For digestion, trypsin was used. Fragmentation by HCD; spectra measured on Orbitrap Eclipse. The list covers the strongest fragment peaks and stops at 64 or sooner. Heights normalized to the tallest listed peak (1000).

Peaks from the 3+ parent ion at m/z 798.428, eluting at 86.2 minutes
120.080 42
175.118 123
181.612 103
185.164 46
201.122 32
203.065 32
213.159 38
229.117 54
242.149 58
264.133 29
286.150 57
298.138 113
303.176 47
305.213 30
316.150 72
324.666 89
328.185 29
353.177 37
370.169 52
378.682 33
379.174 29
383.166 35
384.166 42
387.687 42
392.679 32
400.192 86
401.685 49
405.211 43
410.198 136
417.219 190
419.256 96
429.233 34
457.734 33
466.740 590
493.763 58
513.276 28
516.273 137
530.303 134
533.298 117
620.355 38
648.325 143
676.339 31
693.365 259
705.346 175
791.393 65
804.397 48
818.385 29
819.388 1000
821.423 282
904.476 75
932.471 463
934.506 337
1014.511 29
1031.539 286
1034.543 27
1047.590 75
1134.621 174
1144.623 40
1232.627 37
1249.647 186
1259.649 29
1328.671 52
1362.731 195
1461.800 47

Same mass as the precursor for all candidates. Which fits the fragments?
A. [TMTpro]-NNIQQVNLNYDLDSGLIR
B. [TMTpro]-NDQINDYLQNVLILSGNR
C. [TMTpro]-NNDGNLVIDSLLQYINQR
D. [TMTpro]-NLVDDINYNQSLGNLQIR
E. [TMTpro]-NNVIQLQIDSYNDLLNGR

Best fit: C

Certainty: very high, 99%
Assignments: 175.118 y1; 185.164 internal LV-CO; 201.122 internal SL; 203.065 internal DS; 213.159 internal LV; 229.117 internal ID; 242.149 internal LQ; 286.150 y2-NH3; 298.138 internal IDS-H2O; 303.176 y2; 305.213 cleaved tag; 316.150 internal IDS; 328.185 internal VID; 400.192 y3-NH3; 405.211 internal LQY; 417.219 y3; 419.256 b1; 429.233 internal IDSL; 513.276 y4-NH3; 516.273 b2-NH3; 530.303 y4; 533.298 b2; 648.325 b3; 676.339 y5-NH3; 693.365 y5; 705.346 b4; 791.393 a5; 804.397 y6-NH3; 819.388 b5; 821.423 y6; 904.476 a6; 932.471 b6; 934.506 y7; 1014.511 b7-NH3; 1031.539 b7; 1047.590 y8; 1134.621 y9; 1144.623 b8; 1232.627 y10-NH3; 1249.647 y10; 1259.649 b9; 1328.671 b10-H2O; 1362.731 y11; 1461.800 y12